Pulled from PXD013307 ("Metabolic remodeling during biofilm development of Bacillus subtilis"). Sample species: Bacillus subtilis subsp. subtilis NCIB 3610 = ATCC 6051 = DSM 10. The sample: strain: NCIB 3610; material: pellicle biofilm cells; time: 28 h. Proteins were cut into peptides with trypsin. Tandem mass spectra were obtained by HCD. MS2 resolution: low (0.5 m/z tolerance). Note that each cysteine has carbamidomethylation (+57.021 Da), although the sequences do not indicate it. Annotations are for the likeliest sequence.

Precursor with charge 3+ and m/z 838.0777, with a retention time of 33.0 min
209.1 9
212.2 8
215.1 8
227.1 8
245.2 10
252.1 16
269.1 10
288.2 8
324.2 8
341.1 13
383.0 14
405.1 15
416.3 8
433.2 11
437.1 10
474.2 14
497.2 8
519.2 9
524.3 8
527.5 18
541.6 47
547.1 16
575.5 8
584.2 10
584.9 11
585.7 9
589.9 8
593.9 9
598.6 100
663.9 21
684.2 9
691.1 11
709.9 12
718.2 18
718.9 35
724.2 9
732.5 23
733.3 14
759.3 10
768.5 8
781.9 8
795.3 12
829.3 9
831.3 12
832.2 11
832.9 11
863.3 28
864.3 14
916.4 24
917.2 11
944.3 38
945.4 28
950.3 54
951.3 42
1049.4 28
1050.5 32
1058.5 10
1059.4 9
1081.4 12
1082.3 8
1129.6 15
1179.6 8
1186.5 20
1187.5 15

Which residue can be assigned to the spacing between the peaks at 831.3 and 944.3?
Gap 113.0: leucine or isoleucine (L/I), residue mass 113.1.

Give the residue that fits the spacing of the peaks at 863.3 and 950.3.
Gap 87.0: serine (S), residue mass 87.0.

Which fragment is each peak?
474.2 [y4]; 863.3 [y7 +PYE]; 950.3 [y8 +S]; 1049.4 [y9 +V]; 1186.5 [y10 +H]; 593.9 [y10(2+)]; 684.2 [b6]; 831.3 [b7 +F]; 416.3 [b7(2+)]; 944.3 [b8 +L]; 1081.4 [b9 +H]; 541.6 [b9(2+)]; 598.6 [b10(2+) +N]; 663.9 [b11(2+) +M]; 732.5 [b12(2+) +H]; 781.9 [b13(2+) +V]; 215.1 [a2]; 864.3 [y7 M+1]; 945.4 [b8 M+1]; 951.3 [y8 M+1]; 1082.3 [b9 M+1]; 1187.5 [y10 M+1]

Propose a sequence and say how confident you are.
IERGEVFLHNMHVSPYEQGNR 99%

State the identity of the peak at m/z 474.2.
Peak at m/z 474.2, assigned y4: the last 4 residues (QGNR), charge 1+.